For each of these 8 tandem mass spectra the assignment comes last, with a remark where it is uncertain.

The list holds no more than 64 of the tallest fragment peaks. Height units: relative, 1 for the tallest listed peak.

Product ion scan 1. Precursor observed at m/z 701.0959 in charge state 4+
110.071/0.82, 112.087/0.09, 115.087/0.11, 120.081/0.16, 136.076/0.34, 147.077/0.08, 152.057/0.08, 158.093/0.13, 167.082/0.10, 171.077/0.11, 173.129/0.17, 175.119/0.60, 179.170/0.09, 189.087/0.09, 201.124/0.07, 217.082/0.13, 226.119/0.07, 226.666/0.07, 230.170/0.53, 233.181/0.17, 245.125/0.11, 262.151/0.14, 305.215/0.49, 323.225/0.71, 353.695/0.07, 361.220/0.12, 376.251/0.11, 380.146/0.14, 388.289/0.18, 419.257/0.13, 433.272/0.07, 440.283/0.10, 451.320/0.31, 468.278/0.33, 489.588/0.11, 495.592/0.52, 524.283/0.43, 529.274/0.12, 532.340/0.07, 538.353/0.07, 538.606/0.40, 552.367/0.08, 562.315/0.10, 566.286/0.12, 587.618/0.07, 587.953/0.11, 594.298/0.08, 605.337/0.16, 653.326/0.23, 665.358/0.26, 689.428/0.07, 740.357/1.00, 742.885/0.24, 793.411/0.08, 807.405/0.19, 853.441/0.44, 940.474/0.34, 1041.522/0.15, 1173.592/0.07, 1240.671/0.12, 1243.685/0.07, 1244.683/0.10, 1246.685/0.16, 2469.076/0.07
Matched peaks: 175.119 y1; 605.337 y5; 353.695 y6²⁺; 793.411 y7; 468.278 b1; 158.093 y1-NH3; 440.283 a1; 112.087 imm R-NH3; 120.081 imm F; 136.076 imm Y; 305.215 tag ion
Putative peptide: [TMTpro]-YCLFGDTVNTASRM[Oxidation]ESTGLPYR
Certainty: tentative, 60%

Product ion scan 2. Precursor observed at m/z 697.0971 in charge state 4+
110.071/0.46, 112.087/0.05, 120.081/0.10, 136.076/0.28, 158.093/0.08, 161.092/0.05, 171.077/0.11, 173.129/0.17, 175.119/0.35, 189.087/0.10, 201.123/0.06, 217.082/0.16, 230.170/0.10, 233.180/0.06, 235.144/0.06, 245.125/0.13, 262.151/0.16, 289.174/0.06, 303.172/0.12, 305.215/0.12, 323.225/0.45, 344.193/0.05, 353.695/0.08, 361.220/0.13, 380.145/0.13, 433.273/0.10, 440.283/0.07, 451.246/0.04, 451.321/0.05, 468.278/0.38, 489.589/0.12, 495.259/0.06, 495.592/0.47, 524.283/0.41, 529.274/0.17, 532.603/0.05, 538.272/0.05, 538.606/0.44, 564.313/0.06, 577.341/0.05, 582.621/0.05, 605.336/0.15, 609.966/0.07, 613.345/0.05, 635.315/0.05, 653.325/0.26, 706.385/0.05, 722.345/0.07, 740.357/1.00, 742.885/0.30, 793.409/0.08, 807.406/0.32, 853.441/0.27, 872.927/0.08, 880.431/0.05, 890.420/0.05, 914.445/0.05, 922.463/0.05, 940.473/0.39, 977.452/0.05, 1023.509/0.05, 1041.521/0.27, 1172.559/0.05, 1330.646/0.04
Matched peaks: 175.119 y1; 605.336 y5; 303.172 y5²⁺; 706.385 y6; 353.695 y6²⁺; 793.409 y7; 922.463 y8; 468.278 b1; 158.093 y1-NH3; 440.283 a1; 112.087 imm R-NH3; 120.081 imm F; 136.076 imm Y; 305.215 tag ion
Putative peptide: [TMTpro]-YCLFGDTVNTASRMESTGLPYR
Certainty: leaning, 70%

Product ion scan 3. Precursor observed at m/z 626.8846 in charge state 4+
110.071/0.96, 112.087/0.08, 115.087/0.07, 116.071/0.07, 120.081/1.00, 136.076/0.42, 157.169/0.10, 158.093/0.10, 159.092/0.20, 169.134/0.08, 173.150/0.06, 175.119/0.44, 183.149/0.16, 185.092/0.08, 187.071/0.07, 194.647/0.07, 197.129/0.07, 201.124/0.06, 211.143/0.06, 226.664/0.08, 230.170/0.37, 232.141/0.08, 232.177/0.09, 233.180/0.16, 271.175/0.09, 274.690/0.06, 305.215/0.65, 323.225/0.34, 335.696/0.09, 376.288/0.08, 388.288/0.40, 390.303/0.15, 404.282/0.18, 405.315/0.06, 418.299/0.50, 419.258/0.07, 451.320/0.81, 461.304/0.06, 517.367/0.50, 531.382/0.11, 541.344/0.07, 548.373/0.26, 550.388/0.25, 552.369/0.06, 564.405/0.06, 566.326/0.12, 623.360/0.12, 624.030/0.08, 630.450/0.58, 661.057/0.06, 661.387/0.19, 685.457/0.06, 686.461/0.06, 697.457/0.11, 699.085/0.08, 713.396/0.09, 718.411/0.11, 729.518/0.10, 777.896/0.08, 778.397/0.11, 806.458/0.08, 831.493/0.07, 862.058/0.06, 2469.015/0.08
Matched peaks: 451.320 y1; 550.388 y2; 697.457 y3; 418.299 b1; 517.367 b2; 630.450 b3; 729.518 b4; 390.303 a1; 120.081 imm F; 305.215 tag ion
Putative peptide: [TMTpro]-LVLVGDGGTGK[TMTpro]TTFVK[TMTpro]
Certainty: fairly confident, 90%
Source protein: GTP-binding nuclear protein Ran (RAN, P62826)

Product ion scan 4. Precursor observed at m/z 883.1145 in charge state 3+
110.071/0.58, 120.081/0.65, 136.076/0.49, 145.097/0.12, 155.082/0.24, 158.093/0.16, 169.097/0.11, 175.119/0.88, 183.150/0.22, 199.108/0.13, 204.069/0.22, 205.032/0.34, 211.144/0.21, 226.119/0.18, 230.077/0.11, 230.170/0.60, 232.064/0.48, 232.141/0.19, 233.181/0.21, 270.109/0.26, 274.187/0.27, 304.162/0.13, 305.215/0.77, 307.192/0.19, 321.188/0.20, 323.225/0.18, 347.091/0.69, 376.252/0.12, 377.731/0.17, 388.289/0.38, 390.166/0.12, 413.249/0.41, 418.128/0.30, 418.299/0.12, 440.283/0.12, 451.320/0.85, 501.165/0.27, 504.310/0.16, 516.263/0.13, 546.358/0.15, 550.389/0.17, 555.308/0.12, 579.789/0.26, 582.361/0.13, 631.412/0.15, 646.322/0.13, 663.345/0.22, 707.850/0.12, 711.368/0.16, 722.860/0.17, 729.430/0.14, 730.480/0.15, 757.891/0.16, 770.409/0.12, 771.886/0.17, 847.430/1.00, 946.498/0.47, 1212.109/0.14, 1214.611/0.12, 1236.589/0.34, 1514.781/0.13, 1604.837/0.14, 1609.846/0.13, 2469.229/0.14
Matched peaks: 451.320 y1; 582.361 y2; 729.430 y3; 555.308 b2; 771.886 b10²⁺; 722.860 y9-H2O²⁺; 440.283 a1; 120.081 imm F; 136.076 imm Y; 305.215 tag ion
Putative peptide: [TMTpro]-YSPFRTEEEVM[Oxidation]TQFMK[TMTpro]
Certainty: tentative, 55%

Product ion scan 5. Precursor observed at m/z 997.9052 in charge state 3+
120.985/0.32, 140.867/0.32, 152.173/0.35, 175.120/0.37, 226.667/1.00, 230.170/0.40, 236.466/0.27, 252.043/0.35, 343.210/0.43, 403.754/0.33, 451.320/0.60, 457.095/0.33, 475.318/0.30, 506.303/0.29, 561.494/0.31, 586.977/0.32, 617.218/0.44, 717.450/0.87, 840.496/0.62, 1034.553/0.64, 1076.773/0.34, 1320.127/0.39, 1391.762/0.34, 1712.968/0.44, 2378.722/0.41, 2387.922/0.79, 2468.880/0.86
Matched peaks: 175.120 y1; 343.210 y3; 840.496 y8; 475.318 b2; 717.450 b4; 1034.553 b7
Putative peptide: [TMTpro]-GIIEMADLVAVTK[TMTpro]SDGDLIVPAR
Certainty: fairly confident, 90%
Source protein: Methylmalonic aciduria type A protein, mitochondrial (MMAA, Q8IVH4)

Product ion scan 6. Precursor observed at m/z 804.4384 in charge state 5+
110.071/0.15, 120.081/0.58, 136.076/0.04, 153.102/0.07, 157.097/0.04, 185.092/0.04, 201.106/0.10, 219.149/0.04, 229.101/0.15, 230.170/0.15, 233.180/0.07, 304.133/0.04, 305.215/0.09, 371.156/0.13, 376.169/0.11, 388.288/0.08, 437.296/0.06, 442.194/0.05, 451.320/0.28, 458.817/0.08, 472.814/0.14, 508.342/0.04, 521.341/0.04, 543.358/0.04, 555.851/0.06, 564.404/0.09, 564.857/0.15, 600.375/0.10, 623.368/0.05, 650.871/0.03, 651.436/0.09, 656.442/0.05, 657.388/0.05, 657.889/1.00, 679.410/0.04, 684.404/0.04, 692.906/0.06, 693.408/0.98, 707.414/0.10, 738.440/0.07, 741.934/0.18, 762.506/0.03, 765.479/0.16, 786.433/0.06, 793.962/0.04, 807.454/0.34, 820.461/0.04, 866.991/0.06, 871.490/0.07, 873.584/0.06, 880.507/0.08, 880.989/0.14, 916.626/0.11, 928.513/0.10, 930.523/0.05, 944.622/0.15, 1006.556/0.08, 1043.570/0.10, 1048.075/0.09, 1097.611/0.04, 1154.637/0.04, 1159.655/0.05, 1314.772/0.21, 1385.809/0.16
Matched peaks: 451.320 y1; 564.404 y2; 651.436 y3; 765.479 y4; 880.507 y5; 1043.570 y6; 738.440 y7²⁺; 871.490 y9²⁺; 928.513 y10²⁺; 1006.556 y12²⁺; 873.584 b5; 437.296 b5²⁺; 944.622 b6; 472.814 b6²⁺; 521.341 b7²⁺; 564.857 b8²⁺; 600.375 b9²⁺; 1314.772 b10; 657.889 b10²⁺; 1385.809 b11; 693.408 b11²⁺; 741.934 b12²⁺; 807.454 b13²⁺; 880.989 b14²⁺; 930.523 b15²⁺; 793.962 y8-H2O²⁺; 543.358 b2-NH3; 656.442 b3-NH3; 555.851 b8-H2O²⁺; 684.404 b11-H2O²⁺; 916.626 a6; 157.097 int. GV; 185.092 int. PS; 201.106 int. PM-CO; 229.101 int. PM; 304.133 int. VM[Oxidation]G; 371.156 int. PSAD; 376.169 int. PMF; 442.194 int. PSADA; 110.071 imm H; 120.081 imm F; 136.076 imm Y; 305.215 tag ion
Putative peptide: [TMTpro]-RVIISAPSADAPMFVM[Oxidation]GVNHEK[TMTpro]YDNSLK[TMTpro]
Certainty: confident, 99%
Source protein: Glyceraldehyde-3-phosphate dehydrogenase (GAPDH, P04406)

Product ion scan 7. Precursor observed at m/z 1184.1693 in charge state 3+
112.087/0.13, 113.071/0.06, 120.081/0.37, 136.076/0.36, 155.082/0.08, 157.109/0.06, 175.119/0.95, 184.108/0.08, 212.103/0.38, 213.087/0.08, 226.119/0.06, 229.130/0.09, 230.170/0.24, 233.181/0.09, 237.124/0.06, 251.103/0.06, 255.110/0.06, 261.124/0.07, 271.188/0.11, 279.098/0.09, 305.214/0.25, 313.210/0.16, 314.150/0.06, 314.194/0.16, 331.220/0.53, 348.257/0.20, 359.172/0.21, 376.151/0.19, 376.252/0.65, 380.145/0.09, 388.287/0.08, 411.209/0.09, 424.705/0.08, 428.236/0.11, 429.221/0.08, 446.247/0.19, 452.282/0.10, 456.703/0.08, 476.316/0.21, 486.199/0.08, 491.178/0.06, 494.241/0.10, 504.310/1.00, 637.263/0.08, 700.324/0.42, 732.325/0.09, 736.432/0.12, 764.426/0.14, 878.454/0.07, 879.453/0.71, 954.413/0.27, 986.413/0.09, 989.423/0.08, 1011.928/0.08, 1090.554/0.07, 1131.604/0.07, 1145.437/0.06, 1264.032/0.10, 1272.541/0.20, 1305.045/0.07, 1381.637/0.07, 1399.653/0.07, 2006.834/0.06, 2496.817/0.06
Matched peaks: 175.119 y1; 331.220 y2; 446.247 y3; 376.252 b1; 504.310 b2; 764.426 b4; 879.453 b5; 1090.554 b7; 157.109 y1-H2O; 313.210 y2-H2O; 314.194 y2-NH3; 428.236 y3-H2O; 429.221 y3-NH3; 348.257 a1; 476.316 a2; 736.432 a4; 184.108 int. PN-CO; 212.103 int. PN; 213.087 int. DP; 226.119 int. QP; 251.103 int. YD-CO; 261.124 int. PY; 279.098 int. YD; 359.172 int. PNF; 376.151 int. PYD; 380.145 int. TYD; 637.263 int. PNFYD; 112.087 imm R-NH3; 120.081 imm F; 136.076 imm Y; 305.214 tag ion
Putative peptide: [TMTpro]-AQPYDPNFYDETYDYGGFTM[Oxidation]M[Oxidation]FDDRR
Certainty: fairly confident, 90%
Source protein: Heterogeneous nuclear ribonucleoprotein K (HNRNPK, P61978)

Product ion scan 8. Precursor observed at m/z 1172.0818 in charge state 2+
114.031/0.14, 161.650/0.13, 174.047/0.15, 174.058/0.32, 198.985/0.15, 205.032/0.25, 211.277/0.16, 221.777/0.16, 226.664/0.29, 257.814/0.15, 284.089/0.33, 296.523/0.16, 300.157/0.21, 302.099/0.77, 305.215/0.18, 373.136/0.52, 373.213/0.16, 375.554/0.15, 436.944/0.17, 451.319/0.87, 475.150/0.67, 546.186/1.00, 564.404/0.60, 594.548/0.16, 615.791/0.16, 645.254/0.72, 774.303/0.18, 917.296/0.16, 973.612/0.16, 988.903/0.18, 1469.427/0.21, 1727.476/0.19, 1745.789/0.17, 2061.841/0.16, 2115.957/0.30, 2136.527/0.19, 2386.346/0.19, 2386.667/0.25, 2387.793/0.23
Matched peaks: 451.319 y1; 564.404 y2; 174.058 b1; 475.150 b4; 546.186 b5; 645.254 b6; 774.303 b7; 284.089 int. EGD-H2O; 300.157 int. AVE; 302.099 int. EGD; 373.136 int. EGDA; 305.215 tag ion
Putative peptide: [Acetyl]-MEGDAVEAIVEESETFIK[TMTpro]
Certainty: fairly confident, 90%
Source protein: Transcriptional repressor CTCF (CTCF, P49711)

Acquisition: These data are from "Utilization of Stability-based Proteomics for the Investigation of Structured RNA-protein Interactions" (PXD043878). Species: Homo sapiens. Experimental condition: strain: LNCaP; material: nuclear lysate. Protein digestion was performed with trypsin. Setup: Orbitrap Exploris 480, HCD.